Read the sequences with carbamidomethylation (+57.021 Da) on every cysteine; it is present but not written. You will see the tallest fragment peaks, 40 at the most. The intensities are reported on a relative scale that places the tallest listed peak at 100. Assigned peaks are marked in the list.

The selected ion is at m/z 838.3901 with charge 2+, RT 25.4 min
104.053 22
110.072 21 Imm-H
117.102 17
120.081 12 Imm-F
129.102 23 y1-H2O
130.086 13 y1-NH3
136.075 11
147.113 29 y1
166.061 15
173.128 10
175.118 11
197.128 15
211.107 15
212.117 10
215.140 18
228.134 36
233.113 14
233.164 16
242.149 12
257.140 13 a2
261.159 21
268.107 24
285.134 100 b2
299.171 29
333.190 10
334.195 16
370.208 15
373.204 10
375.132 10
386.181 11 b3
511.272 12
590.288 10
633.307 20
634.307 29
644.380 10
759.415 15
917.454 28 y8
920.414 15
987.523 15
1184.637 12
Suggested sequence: FHTNCVPETLDNTK - probable
Modified residues: only the fixed ones
Calculated monoisotopic mass: 1674.7672 Da
Precursor error: -0.9 ppm
Cleavages seen: 4 of 13
From protein: Uncharacterized protein (LOC106570873, A0ABM3CXL7)
Measured neutral mass: 1674.766 Da

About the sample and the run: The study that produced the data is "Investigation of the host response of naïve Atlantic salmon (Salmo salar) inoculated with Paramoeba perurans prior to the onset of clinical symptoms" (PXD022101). The material is from Salmo salar. Experimental condition: material: blood serum. The sample was digested using trypsin. The peptide ions were fragmented by HCD; the mass spectrometer was Q Exactive.